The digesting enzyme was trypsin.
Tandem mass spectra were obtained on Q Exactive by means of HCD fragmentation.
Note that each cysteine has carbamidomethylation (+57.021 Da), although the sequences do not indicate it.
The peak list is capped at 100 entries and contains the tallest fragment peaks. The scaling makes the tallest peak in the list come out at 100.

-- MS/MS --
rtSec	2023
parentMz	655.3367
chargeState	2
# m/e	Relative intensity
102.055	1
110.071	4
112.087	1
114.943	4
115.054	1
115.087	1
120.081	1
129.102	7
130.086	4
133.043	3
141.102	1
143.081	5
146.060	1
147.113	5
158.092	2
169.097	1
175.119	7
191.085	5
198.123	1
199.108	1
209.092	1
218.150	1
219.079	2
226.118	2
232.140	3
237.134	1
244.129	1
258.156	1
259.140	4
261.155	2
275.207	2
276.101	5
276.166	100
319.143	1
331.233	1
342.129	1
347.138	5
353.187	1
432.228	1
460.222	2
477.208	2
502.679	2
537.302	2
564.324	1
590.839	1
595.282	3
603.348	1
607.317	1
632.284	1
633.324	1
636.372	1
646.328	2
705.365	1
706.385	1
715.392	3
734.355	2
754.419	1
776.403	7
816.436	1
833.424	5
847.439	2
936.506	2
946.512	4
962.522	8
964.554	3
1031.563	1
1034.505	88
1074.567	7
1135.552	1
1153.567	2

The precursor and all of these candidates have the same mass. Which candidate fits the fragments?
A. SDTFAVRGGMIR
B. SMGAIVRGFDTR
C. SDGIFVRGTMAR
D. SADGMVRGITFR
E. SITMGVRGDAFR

Result: B, SMGAIVRGFDTR.

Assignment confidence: near certain, 99%
Interpreted peaks: 112.087 is immonium R-17, 120.081 is immonium F, 158.092 is y1-17, 175.119 is y1, 191.085 is a2, 219.079 is b2, 258.156 is y2-18, 259.140 is y2-17, 276.101 is b3, 276.166 is y2, 319.143 is a4, 347.138 is b4, 432.228 is a5, 460.222 is b5, 595.282 is y5, 646.328 is prec-18(2+), 715.392 is b7, 734.355 is y6-17, 833.424 is y7-17, 946.512 is y8-17, 1034.505 is b10, 1074.567 is y10-17, 1135.552 is b11